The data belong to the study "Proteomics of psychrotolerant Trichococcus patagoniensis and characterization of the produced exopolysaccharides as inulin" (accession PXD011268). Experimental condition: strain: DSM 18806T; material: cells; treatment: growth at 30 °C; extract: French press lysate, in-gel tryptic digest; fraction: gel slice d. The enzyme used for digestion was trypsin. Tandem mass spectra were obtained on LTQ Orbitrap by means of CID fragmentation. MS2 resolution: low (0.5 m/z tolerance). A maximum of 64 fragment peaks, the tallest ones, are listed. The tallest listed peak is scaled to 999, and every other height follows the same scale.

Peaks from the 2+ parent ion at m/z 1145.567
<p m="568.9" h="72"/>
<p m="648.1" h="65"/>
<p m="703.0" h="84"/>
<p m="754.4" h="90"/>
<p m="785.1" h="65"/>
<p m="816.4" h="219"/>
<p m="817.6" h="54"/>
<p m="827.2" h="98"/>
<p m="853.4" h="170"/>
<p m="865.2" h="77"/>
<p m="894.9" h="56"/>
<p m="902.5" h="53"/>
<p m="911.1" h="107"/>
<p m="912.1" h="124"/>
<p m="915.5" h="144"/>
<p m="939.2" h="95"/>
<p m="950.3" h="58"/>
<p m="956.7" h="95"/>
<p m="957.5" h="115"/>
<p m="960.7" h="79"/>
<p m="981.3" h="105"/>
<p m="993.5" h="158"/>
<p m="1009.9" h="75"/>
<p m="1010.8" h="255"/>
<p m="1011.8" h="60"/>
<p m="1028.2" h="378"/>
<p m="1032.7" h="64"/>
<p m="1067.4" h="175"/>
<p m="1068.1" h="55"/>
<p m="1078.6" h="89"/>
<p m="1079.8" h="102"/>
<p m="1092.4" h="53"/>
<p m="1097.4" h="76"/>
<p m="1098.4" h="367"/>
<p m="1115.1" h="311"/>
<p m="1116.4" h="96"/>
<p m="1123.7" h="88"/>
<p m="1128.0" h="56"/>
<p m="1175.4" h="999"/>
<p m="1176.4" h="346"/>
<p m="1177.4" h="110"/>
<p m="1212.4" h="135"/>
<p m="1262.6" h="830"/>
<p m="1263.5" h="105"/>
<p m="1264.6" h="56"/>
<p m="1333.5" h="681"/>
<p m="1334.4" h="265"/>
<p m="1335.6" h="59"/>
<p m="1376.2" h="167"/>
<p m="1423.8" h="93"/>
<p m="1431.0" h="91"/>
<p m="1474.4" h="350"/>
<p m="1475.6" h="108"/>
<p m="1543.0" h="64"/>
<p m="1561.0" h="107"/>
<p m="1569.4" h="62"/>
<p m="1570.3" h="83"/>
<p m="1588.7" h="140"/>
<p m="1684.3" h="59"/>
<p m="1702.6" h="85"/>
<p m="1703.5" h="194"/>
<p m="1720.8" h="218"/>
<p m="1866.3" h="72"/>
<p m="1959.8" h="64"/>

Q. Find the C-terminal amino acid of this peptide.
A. K (lysine).

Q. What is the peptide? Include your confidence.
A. {"GVSYYC[Carbamidomethyl]NLASPYVIDQEALK": "very strong, 99%"}

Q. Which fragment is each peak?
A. 1175.4 y10 | 1262.6 y11 | 1333.5 y12 | 1028.2 b9 | 1098.4 b10-NH3 | 1474.4 b13 | 1176.4 y10 iso1 | 1334.4 y12 iso1 | 816.4 y7 | 1720.8 y15 | 1067.4 y18^2+ | 915.5 y8 | 1212.4 b11 | 957.5 b8 | 1475.6 b13 iso1 | 1263.5 y11 iso1 | 827.2 b7-NH3 | 939.2 b8-H2O | 1078.6 y9 | 1702.6 b15 | 703.0 y6 | 1097.4 b10-H2O | 1959.8 b17 | 817.6 y7 iso1

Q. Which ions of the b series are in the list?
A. b8, b9, b11, b13, b15 and b17.

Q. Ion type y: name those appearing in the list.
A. y6, y7, y8, y9, y10, y11, y12, y15 and y18.